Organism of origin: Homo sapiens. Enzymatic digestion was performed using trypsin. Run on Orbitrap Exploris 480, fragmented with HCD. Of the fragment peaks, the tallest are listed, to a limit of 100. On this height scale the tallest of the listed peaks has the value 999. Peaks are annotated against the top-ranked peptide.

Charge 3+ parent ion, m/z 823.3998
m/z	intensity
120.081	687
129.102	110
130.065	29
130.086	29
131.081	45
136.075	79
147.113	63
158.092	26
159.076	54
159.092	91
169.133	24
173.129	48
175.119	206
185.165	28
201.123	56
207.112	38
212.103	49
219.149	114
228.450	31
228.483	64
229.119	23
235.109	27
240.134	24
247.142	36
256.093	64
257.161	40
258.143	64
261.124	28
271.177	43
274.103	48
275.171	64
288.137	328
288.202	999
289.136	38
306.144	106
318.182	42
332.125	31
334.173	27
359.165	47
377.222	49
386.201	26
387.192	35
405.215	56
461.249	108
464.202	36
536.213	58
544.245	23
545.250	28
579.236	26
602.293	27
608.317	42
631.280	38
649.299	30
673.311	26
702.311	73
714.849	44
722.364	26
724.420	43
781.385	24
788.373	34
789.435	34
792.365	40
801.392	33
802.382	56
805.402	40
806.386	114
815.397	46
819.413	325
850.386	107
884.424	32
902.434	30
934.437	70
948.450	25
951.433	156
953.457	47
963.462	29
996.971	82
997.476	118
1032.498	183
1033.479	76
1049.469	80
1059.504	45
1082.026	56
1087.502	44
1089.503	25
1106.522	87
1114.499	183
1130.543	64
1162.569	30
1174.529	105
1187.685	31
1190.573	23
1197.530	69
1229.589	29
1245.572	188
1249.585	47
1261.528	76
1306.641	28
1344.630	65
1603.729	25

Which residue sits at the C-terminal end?
Residue: lysine (K).

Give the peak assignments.
147.11: y1
275.17: y2
461.25: y3
608.32: y4
722.36: y5
819.41: y6
934.44: y7
1049.47: y8
1249.59: y10
953.46: y16++
996.97: y17++
1032.50: y18++
1082.03: y19++
159.08: b2
306.14: b3
405.22: b4
1106.52: b11
1306.64: b13
129.10: y1-H2O
130.09: y1-NH3
257.16: y2-H2O
258.14: y2-NH3
802.38: y6-NH3
1190.57: y21-NH3++
288.14: b3-H2O
602.29: b7-H2O
1089.50: b11-NH3
545.25: b11-NH3++
131.08: a2
318.18: internal-FVA
334.17: internal-SFV
673.31: internal-PNFWQ
120.08: imm(F)
159.09: imm(W)
997.48: y17++ isotope

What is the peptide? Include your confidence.
ASFVASGNRTDISLDDPNFWQK
Confidence in the match: 99%
Next best: none
Likely interfering peptide: GTDIM(+15.99)YTGTLDCWR, charge 2, m/z 824.36; its peaks: y1 175.12, b3 274.10, y4 579.24, y7 850.39, y8 951.43, y9 1114.50, y10 1261.53